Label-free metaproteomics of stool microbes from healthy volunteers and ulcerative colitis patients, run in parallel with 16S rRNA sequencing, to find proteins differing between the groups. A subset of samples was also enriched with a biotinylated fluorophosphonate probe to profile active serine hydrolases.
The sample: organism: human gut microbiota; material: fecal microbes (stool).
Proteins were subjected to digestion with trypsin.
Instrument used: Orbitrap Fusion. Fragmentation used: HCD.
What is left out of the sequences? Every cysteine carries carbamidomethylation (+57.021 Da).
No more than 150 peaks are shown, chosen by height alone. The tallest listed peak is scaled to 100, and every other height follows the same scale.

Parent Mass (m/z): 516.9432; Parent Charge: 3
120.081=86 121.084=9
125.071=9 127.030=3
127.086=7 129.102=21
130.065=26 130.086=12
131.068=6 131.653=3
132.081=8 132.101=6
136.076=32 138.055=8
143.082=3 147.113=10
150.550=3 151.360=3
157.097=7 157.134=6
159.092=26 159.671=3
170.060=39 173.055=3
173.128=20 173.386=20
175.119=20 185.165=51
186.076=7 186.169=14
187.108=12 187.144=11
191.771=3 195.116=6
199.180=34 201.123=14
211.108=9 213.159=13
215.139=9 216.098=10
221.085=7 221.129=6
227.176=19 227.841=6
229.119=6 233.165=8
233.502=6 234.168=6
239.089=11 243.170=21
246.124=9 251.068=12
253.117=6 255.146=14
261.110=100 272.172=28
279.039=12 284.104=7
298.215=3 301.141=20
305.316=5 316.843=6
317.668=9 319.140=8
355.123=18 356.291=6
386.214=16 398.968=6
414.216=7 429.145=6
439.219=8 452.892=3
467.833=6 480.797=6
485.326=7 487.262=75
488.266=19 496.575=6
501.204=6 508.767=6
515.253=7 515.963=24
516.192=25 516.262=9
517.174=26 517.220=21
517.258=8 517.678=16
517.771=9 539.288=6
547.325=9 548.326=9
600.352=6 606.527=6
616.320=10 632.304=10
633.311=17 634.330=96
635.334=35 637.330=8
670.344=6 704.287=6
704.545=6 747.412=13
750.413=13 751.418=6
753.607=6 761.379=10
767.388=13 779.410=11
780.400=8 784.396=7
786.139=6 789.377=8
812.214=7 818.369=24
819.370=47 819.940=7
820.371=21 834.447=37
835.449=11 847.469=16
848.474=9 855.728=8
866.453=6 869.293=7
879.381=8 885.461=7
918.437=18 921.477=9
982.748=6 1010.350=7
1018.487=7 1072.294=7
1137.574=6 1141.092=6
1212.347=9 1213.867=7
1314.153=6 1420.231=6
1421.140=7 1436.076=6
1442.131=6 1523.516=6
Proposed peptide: LLWNTSSLFTNPR
Probability correct: 99%
Precursor mass error: -1.2 ppm
Matched intensity: 30%
Cleavages seen: 9 of 12
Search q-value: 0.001
Observed mass: 1547.808 Da
Fragment annotation: imm F (120.081), imm F 13C (121.084), imm W (159.092), y1 (175.119), a2 (199.180), b2 (227.176), y2-NH3 (255.146), y2 (272.172), y5 2+ (317.668), y3 (386.214), internal LWN (414.216), y4 (487.262), y4 13C (488.266), y5-H2O (616.320), y5 (634.330), y5 13C (635.334), y6 (747.412), b7-H2O (784.396), y7 (834.447), y7 13C (835.449), y8 (921.477)